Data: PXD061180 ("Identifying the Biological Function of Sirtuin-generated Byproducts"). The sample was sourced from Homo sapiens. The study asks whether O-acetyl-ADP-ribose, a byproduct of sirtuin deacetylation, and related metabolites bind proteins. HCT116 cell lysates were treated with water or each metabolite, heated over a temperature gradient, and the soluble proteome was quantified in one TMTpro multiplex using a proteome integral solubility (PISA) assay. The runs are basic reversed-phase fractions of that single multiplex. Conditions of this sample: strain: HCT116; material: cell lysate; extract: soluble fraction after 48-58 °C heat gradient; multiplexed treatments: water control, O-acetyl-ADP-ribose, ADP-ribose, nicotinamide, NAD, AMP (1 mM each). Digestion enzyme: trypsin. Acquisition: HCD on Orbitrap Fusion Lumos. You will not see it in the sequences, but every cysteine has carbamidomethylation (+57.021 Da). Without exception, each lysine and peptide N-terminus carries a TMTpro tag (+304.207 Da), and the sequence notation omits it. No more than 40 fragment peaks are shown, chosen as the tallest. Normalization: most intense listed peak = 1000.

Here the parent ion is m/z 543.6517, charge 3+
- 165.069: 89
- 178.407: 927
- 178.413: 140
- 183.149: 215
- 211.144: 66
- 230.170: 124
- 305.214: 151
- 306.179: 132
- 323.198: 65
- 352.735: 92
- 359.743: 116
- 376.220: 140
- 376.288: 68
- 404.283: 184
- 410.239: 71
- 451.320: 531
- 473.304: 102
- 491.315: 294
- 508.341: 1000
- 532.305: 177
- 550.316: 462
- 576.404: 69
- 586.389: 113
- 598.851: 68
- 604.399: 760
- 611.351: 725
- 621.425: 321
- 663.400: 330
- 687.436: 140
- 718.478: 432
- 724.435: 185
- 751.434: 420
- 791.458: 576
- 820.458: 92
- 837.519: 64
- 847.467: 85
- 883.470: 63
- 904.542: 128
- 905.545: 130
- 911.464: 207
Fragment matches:
ion	m/z
internal PL-CO	183.149
internal PL	211.144
intact tag	305.214
y4^2+	359.743
a1	376.288
b1	404.283
y1	451.320
b2-H2O	473.304
b2	491.315
y2	508.341
a3	576.404
b3-H2O	586.389
b3	604.399
y3	621.425
b4-CH4SO	687.436
y4	718.478
b4	751.434
b5-CH4SO	847.467
a5	883.470
b5	911.464
Suggested sequence: VSLM(ox)CPLGK
How sure: confident
PTMs: oxidation on M4; Molecular formula: C59[13C]14H127N13[15N]4O19S2; Precursor error: +2.8 ppm; Share of listed intensity explained: 53%; Backbone bonds with an ion: 8 of 8; Precursor neutral mass: 1627.933 Da; Order not fixed by the main ion series: none
Further peaks fit a co-eluting peptide: TGSLQLICK, charge 3, m/z 543.33; its peaks: b3 550.316, y2 611.351, b4 663.400, y3 724.435, b5 791.458, y4 837.519, b6 904.542